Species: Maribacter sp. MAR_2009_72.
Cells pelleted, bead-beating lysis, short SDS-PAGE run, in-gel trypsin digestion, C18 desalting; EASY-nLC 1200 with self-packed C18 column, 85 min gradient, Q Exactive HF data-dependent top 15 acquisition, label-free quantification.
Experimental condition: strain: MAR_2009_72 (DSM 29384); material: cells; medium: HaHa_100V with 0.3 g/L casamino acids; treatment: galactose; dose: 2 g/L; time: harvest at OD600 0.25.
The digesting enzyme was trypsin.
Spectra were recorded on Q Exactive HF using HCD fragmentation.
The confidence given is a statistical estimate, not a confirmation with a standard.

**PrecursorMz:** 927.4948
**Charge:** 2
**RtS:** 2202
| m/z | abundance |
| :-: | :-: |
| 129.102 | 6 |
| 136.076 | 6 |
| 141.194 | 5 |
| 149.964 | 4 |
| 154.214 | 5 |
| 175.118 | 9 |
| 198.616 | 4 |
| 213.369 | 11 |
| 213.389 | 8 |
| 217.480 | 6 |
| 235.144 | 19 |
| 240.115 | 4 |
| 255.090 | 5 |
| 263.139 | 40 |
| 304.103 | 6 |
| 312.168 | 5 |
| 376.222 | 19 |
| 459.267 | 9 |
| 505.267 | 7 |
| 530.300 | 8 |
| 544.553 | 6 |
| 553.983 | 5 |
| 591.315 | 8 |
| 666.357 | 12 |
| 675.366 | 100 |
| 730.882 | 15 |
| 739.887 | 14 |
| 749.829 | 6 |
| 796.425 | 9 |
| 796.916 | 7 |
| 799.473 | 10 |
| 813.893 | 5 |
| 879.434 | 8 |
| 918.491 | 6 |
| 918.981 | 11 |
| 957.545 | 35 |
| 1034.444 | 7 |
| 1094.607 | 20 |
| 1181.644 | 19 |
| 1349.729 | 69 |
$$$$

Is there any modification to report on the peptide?
Yes. What should be reported: deamidation on Q4.

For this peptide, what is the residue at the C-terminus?
Arginine (R)

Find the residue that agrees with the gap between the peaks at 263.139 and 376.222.
They sit 113.083 apart, and that matches leucine or isoleucine (L/I) (residue mass 113.084).

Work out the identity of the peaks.
175.12 = y1 +R, 459.27 = y5, 530.30 = y6 +A, 799.47 = y9 +GVI, 957.55 = y11 +GT, 1094.61 = y12 +H, 1181.64 = y13 +S, 591.32 = y13(2+), 1349.73 = y15 +PA, 675.37 = y15(2+), 739.89 = y16(2+) +Q(+0.98), 796.43 = y17(2+) +I, 263.14 = b2 +VY, 376.22 = b3 +I, 505.27 = b4 +Q(+0.98), 666.36 = y15-18(2+), 730.88 = y16-18(2+), 879.43 = b8-18, 235.14 = a2, 918.49 = precursor-18(2+), 918.98 = precursor-17(2+), 136.08 = Imm-Y

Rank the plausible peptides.
VYIQ(+0.98)PASHGTGVIAGGAVR
Confidence: confident, 99%

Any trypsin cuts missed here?
No missed sites.

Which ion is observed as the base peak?
The peak at m/z 675.366 is the ion y15(2+), which here means the last 15 residues (PASHGTGVIAGGAVR), charge 2+.